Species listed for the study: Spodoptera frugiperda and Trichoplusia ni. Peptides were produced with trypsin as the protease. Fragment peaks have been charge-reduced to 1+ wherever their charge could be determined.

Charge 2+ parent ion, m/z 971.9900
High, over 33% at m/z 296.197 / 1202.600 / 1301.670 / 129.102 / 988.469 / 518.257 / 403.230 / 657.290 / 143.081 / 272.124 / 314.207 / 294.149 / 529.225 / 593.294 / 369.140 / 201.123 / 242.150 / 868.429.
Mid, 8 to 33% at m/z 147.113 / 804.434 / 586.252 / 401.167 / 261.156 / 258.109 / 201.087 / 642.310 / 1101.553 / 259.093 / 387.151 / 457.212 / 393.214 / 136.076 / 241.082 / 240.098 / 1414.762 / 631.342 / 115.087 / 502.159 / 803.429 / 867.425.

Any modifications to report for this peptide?
The answer is no.

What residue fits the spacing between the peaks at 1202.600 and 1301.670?
Observed 99.070, residue mass 99.068, matched to valine (V).

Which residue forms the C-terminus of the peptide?
Lysine, K.

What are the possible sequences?
AAEEQIVTLNNEIDAANK
Est. probability: 0.99

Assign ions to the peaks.
- a2, 115.087
- y1-H2O, 129.102
- b2, 143.081
- y1, 147.113
- int AE, 201.087
- int VT, 201.123
- int EQ-H2O, 240.098
- int EE-H2O, 241.082
- int QI, 242.150
- int EQ, 258.109
- int EE, 259.093
- y2, 261.156
- b3, 272.124
- int IVT-H2O, 296.197
- int IVT, 314.207
- int EEQ-H2O, 369.140
- int EEQ, 387.151
- b4, 401.167
- y4, 403.230
- y5, 518.257
- b5, 529.225
- y11-NH3(2+), 593.294
- y6, 631.342
- b6, 642.310
- y9, 988.469
- y10, 1101.553
- y11, 1202.600
- y12, 1301.670
- y13, 1414.762